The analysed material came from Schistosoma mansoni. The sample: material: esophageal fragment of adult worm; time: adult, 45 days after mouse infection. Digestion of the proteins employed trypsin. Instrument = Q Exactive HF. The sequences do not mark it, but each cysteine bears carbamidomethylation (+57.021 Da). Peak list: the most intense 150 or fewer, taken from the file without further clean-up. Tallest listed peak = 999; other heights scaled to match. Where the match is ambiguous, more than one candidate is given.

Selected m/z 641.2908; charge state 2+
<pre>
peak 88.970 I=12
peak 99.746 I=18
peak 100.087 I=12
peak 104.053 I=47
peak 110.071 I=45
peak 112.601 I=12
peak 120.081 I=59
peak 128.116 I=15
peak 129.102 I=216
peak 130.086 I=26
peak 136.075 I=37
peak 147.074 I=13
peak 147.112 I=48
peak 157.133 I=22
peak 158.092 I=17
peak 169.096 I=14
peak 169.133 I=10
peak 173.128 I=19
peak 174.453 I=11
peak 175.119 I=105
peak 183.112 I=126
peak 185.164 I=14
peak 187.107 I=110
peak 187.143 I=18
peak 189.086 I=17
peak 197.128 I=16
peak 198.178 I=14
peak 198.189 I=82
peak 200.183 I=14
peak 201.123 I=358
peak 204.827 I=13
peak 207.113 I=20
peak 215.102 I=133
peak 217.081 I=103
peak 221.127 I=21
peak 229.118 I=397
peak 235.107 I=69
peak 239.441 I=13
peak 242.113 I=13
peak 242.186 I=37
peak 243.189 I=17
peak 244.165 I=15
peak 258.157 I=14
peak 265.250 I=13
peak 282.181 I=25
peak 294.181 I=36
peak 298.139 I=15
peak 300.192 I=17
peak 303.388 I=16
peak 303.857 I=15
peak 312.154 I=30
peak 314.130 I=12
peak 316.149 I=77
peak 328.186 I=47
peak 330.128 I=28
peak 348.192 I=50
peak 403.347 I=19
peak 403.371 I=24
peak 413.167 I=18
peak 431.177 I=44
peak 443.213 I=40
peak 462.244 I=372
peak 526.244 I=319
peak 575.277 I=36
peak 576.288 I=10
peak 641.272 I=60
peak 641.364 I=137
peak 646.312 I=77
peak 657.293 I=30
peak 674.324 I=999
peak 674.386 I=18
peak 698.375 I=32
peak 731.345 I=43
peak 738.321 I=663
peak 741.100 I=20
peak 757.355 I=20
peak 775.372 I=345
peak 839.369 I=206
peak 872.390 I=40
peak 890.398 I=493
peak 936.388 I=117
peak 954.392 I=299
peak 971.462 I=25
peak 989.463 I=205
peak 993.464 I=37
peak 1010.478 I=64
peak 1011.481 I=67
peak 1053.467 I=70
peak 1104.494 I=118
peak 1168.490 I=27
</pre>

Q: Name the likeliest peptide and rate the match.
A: LDVDTPDGFM(ox)R 99%

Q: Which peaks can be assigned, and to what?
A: 104.053 immonium M; 120.081 immonium F; 158.092 y1-NH3; 175.119 y1; 201.123 a2; 229.118 b2; 258.157 y2-CH4SO; 298.139 int. VDT-H2O; 300.192 a3; 316.149 int. VDT; 328.186 b3; 330.128 int. DVD; 431.177 int. DVDT; 443.213 b4; 462.244 y4-CH4SO; 526.244 y4; 674.324 y6-CH4SO; 738.321 y6; 775.372 y7-CH4SO; 839.369 y7; 890.398 y8-CH4SO; 936.388 y8-H2O; 954.392 y8; 989.463 y9-CH4SO; 1053.467 y9; 1104.494 y10-CH4SO; 1168.490 y10

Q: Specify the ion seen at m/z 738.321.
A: m/z: 738.321 | Ion: y6 | Description: the last 6 residues (PDGFMR), charge 1+